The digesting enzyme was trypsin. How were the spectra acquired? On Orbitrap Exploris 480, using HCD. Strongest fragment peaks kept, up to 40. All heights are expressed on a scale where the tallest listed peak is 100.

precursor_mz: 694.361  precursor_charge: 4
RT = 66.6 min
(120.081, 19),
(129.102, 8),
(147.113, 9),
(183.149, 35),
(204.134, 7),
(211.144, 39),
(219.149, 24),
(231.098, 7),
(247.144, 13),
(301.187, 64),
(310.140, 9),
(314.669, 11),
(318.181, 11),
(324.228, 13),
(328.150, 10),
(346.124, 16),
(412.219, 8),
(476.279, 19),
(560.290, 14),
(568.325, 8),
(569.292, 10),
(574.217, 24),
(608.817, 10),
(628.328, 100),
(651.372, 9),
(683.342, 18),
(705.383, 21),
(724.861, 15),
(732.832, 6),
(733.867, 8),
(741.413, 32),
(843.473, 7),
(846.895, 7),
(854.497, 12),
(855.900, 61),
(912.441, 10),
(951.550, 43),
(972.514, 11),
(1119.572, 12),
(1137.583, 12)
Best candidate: FVAIHHPFTSPMTEDLPLLPTEPGK 99%
Modifications: none | Calculated monoisotopic mass: 2773.4149 Da | Share of listed intensity explained: 97% | Cleavages seen: 16 of 24
Ions assigned: y6 = 628.328 | y3 = 301.187 | b15++ = 855.900 | y9 = 951.550 | int(LP) = 211.144 | int(LP-CO) = 183.149 | y7 = 741.413 | int(PMTED) = 574.217 | a2 = 219.149 | b6 = 705.383 | immonium F = 120.081 | y9++ = 476.279 | b12++ = 683.342 | int(TED) = 346.124 | b13-H2O++ = 724.861 | b10-H2O++ = 560.290 | int(LPL) = 324.228 | b2 = 247.144 | b10 = 1137.583 | b10-H2O = 1119.572 | y8 = 854.497 | b3 = 318.181 | y6++ = 314.669 | b16++ = 912.441 | b10++ = 569.292 | int(PTE) = 328.150 | b11-H2O++ = 608.817 | int(PLLPTE) = 651.372 | y1 = 147.113 | int(PTE-H2O) = 310.140 | b11+++ = 412.219 | y1-H2O = 129.102 | b13++ = 733.867 | b5 = 568.325 | int(TE) = 231.098 | b15-H2O++ = 846.895 | y2 = 204.134